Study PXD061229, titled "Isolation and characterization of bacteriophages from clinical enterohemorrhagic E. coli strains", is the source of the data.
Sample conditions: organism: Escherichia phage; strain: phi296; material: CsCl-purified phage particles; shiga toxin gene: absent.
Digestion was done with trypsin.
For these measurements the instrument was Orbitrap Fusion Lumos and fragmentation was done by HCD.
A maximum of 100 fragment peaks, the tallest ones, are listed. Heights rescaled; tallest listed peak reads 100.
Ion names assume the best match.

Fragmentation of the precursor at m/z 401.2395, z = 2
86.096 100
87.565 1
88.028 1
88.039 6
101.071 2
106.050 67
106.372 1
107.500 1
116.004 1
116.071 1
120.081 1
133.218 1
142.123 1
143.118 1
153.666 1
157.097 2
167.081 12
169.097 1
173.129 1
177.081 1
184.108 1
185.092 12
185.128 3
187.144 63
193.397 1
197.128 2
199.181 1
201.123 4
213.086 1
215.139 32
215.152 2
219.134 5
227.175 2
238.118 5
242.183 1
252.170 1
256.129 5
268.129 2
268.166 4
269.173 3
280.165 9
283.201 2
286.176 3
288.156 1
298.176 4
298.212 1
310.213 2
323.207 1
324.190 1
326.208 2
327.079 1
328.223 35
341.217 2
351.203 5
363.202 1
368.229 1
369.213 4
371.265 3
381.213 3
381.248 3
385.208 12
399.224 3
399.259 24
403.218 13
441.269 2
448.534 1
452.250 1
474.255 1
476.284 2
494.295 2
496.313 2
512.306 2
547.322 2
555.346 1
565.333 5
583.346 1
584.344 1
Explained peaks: y1 = 106.05, y2 = 219.13, y4 = 403.22, y5 = 474.26, b2 = 215.14, b3 = 328.22, b4 = 399.26, b5 = 496.31, b6 = 583.35, y1-H2O = 88.04, y2-H2O = 201.12, y3-H2O = 288.16, y4-H2O = 385.21, b2-H2O = 197.13, b3-H2O = 310.21, b4-H2O = 381.25, b6-H2O = 565.33, a2 = 187.14, a4 = 371.27, a6 = 555.35, internal-PS-CO = 157.10, internal-PS-H2O = 167.08, internal-AP = 169.10, internal-PS = 185.09, internal-LA = 185.13, internal-IL-CO = 199.18, internal-IL = 227.18, internal-APS-H2O = 238.12, internal-APS = 256.13, internal-PSL-H2O = 280.17, internal-PSL = 298.18, internal-ILA = 298.21, internal-LAPS = 369.21, Imm-L/I = 86.10
Suggested sequence: TILAPSLS (very high)
Molecular formula: C36H64N8O12
Theoretical neutral mass: 800.4644 Da
Mass error: +0.1 ppm
Explained intensity: 86%
Cleavages seen: 6 of 7
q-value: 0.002
Precursor neutral mass: 800.464 Da
Specificity: one end was not made by the enzyme
Residues the ladder does not order: T1-I2